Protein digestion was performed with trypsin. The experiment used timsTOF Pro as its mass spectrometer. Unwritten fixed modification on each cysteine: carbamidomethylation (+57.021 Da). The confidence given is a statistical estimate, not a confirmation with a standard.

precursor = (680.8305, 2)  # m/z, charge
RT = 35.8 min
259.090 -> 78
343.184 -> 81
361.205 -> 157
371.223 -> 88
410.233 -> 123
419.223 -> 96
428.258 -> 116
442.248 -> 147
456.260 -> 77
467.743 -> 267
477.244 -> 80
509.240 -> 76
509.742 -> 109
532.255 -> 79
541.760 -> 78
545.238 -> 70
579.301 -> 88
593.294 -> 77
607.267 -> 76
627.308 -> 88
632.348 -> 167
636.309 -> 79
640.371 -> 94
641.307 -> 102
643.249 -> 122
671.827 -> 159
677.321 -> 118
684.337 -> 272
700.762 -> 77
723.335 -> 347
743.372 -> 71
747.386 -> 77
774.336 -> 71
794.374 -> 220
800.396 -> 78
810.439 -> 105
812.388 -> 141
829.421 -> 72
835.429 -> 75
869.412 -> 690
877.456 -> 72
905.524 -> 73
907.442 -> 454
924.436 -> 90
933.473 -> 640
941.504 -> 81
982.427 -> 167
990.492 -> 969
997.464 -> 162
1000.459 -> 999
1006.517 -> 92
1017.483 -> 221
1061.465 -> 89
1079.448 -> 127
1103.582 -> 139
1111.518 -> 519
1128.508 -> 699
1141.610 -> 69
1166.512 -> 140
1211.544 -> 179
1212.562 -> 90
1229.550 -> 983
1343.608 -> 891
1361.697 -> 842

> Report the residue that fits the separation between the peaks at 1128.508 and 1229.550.
The observed gap, 101.042, agrees with the residue mass of threonine (T), 101.048.

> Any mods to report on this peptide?
No reportable modification.

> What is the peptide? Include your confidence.
1. APLGMVDQGMQTL (confidence 99%)

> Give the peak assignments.
361.205 [y3] | 677.321 [y6] | 684.337 [b7] | 812.388 [b8] | 869.412 [b9] | 1000.459 [b10] | 1128.508 [b11] | 1229.550 [b12] | 774.336 [y7-18] | 1061.465 [y10-18] | 794.374 [b8-18] | 982.427 [b10-18] | 1211.544 [b12-18] | 671.827 [p-18(2+)]

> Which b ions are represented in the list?
b7, b8, b9, b10, b11 and b12.